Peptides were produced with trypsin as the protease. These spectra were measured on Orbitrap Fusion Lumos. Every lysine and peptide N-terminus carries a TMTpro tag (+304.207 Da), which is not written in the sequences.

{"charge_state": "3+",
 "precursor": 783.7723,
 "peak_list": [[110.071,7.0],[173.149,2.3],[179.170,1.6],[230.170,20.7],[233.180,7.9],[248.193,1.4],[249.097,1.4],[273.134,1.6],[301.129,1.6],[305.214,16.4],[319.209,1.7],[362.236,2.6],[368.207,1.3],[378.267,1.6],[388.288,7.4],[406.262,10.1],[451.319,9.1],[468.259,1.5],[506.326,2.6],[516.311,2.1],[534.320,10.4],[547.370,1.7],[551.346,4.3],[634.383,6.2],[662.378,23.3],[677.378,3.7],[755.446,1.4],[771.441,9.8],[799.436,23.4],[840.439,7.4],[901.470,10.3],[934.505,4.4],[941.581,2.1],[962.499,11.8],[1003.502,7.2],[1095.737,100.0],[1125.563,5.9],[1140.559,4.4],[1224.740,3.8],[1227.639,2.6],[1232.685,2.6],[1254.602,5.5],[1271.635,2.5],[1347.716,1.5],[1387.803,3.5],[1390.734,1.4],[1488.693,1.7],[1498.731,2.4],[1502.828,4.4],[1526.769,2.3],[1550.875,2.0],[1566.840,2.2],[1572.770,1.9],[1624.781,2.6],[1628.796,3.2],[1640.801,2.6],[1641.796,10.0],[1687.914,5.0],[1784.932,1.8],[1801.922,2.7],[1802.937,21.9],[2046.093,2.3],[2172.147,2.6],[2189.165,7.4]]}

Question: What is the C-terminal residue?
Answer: K (lysine).

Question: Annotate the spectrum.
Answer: 110.071 Imm-H | 305.214 tag ion | 378.267 a1+ | 406.262 b1+ | 451.319 y1+ | 506.326 a2+ | 516.311 b2-H2O+ | 534.320 b2+ | 634.383 a3+ | 662.378 b3+ | 677.378 internal EKD | 771.441 a4+ | 799.436 b4+ | 840.439 internal YEKD | 901.470 b9++ | 934.505 a5+ | 962.499 b5+ | 1125.563 b6+ | 1224.740 y5+ | 1254.602 b7+ | 1387.803 y6+ | 1550.875 y7+ | 1687.914 y8+ | 1801.922 b9+

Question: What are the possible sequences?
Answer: TQQHYYEKDPK
Match confidence: 99%

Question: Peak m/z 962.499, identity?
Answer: Peak m/z 962.499 -> b5+: the first 5 residues (TQQHY), charge 1+.